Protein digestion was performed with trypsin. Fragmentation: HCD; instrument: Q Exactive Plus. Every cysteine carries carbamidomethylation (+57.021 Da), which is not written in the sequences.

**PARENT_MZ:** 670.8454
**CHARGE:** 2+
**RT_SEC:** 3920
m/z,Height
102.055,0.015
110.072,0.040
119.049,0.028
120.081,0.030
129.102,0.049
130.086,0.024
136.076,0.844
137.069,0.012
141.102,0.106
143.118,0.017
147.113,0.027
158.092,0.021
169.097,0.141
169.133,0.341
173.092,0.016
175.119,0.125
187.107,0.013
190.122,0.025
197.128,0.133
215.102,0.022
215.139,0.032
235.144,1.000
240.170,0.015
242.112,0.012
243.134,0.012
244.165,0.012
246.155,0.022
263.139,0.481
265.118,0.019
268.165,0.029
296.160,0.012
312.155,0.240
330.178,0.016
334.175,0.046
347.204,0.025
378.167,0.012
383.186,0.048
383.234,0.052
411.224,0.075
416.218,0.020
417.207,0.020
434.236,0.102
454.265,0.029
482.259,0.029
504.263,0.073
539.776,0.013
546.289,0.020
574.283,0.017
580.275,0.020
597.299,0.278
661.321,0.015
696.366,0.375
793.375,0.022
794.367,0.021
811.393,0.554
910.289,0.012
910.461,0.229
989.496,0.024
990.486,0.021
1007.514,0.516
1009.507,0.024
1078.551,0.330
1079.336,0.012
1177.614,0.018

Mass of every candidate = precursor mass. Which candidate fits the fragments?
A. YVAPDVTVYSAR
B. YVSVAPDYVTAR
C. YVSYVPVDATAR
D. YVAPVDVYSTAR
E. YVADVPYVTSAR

YVAPVDVYSTAR, choice D. Series b and y, matched ions: 11 for A, 7 for B, 7 for C, 15 for D and 11 for E.

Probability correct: 99%
Assigned peaks: imm(Y) 136.076, int AP-CO 141.102, y_1-NH3 158.092, int AP 169.097, int PV-CO 169.133, int TA 173.092, y_1 175.119, int VD-CO 187.107, int PV 197.128, int VD 215.102, a_2 235.144, y_2 246.155, b_2 263.139, int VAP 268.165, int PVD 312.155, y_3-NH3 330.178, b_3 334.175, y_3 347.204, int DVY 378.167, int PVDV 411.224, y_4-NH3 417.207, y_4 434.236, y_9++ 504.263, y_10++ 539.776, int PVDVY 574.283, y_5-NH3 580.275, y_5 597.299, int PVDVYS 661.321, y_6 696.366, y_7-H2O 793.375, y_7-NH3 794.367, y_7 811.393, y_8 910.461, y_9-H2O 989.496, y_9-NH3 990.486, y_9 1007.514, y_10 1078.551, y_11 1177.614